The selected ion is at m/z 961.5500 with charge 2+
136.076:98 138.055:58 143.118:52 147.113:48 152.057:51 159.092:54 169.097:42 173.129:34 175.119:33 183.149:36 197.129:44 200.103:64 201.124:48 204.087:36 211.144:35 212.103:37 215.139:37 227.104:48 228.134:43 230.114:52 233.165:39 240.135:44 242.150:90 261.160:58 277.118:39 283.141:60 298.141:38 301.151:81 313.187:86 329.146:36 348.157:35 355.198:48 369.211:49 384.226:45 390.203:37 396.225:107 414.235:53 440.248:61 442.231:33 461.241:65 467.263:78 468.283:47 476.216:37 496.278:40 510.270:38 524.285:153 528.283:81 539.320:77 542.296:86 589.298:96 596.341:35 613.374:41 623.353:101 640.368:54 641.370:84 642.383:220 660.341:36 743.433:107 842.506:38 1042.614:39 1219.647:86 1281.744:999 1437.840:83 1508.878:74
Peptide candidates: {"TAGALAGVPAASLVTPADVIK": 0.99}
Formula: C86H148N22O27
Precursor error: -1.5 ppm
Bonds covered: 11 of 20
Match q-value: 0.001
Protein match: Electrogenic aspartate/glutamate antiporter SLC25A12, mitochondrial (Slc25a12, Q8BH59)
Precursor neutral mass: 1921.085 Da
Order taken from the database: T1-G3, P9-A11, S12-L13, P16-I20
Assignments:
- y1, 147.11
- internal-PA, 169.10
- internal-SL-CO, 173.13
- internal-VP, 197.13
- internal-AGA, 200.10
- internal-SL, 201.12
- b3-H2O, 212.10
- internal-AGV, 228.13
- b3, 230.11
- internal-PAA, 240.14
- internal-GAL, 242.15
- b4-H2O, 283.14
- b4, 301.15
- internal-AGAL, 313.19
- internal-VTPA, 369.21
- b5-H2O, 396.23
- b5, 414.24
- internal-PAASL, 440.25
- b6-H2O, 467.26
- internal-PADVI, 496.28
- b7-H2O, 524.29
- internal-PAASLV, 539.32
- b7, 542.30
- b8-H2O, 623.35
- b8, 641.37
- y6, 642.38
- y7, 743.43
- y8, 842.51
- y10, 1042.61
- y13, 1281.74
- y15, 1437.84
- y16, 1508.88

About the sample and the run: This one is from Mus musculus. The sample: strain: NOD; material: pancreatic islets. Digested with trypsin. Analysis was carried out on timsTOF. Where isotope peaks gave a fragment's charge, it was converted to its singly charged m/z.